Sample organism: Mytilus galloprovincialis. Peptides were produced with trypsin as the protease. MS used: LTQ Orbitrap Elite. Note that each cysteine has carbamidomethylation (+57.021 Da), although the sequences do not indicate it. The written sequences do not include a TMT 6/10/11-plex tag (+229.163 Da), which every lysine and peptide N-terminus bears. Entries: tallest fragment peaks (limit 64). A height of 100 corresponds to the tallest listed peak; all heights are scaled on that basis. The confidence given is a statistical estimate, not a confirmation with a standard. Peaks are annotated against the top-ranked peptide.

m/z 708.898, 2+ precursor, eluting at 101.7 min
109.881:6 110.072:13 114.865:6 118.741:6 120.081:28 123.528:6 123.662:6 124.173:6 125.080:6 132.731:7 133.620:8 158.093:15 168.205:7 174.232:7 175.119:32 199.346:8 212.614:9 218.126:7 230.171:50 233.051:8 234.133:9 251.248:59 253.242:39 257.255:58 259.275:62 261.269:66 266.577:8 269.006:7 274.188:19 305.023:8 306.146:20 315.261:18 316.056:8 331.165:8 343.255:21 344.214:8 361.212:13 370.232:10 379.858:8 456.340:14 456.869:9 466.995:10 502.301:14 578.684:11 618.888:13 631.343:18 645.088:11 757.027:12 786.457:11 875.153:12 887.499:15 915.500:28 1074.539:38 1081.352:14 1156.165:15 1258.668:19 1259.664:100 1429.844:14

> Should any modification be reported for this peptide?
None.

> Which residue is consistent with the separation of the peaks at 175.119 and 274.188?
For a gap of 99.069, the match is valine (V), with residue mass 99.068.

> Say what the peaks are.
175.119 is y1 | 274.188 is y2 | 502.301 is y4 | 631.343 is y5 | 1074.539 is y9 | 343.255 is b1 | 456.340 is b2 | 786.457 is b5 | 915.500 is b6 | 158.093 is y1-17 | 315.261 is a1 | 230.171 is tag ion

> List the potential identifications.
IIQSDEVEVR, probability 99%

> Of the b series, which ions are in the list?
b1, b2, b5 and b6.

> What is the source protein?
NUP160 middle TPR domain-containing protein (MGAL_10B092388A, A0A8B6HLG8), residues 148 to 157.